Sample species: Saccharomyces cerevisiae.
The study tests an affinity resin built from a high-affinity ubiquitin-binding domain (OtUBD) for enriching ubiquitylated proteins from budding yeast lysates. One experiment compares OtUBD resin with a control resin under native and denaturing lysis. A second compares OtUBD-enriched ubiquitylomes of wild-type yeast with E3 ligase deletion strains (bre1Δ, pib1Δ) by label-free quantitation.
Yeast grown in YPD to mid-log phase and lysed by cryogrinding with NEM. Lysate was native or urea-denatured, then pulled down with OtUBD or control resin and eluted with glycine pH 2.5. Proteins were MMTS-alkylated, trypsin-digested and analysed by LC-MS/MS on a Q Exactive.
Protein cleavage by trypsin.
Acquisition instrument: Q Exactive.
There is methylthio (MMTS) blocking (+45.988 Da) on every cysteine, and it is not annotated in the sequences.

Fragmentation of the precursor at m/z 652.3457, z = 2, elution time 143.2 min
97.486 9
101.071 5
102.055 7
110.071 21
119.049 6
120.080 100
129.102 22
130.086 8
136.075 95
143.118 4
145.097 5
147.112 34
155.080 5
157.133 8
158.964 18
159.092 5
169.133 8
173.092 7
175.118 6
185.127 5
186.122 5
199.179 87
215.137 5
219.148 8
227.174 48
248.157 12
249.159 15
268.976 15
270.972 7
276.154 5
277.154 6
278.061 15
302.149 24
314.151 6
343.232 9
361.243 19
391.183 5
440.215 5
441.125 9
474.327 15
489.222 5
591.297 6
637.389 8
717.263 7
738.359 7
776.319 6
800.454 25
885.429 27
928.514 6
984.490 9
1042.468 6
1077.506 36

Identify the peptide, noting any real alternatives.
ILCQYYLLTK - 99%

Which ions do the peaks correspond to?
| m/z | ion |
|---|---|
| 101.071 | imm Q |
| 129.102 | y(1)-H2O |
| 130.086 | y(1)-NH3 |
| 136.075 | imm Y |
| 147.112 | y(1) |
| 199.179 | a(2) |
| 215.137 | internal-LT |
| 227.174 | b(2) |
| 248.157 | y(2) |
| 249.159 | internal-YL-CO |
| 277.154 | internal-YL |
| 278.061 | internal-CQ |
| 343.232 | y(3)-H2O |
| 361.243 | y(3) |
| 440.215 | internal-YYL |
| 441.125 | internal-CQY |
| 474.327 | y(4) |
| 637.389 | y(5) |
| 800.454 | y(6) |
| 928.514 | y(7) |
| 1077.506 | y(8) |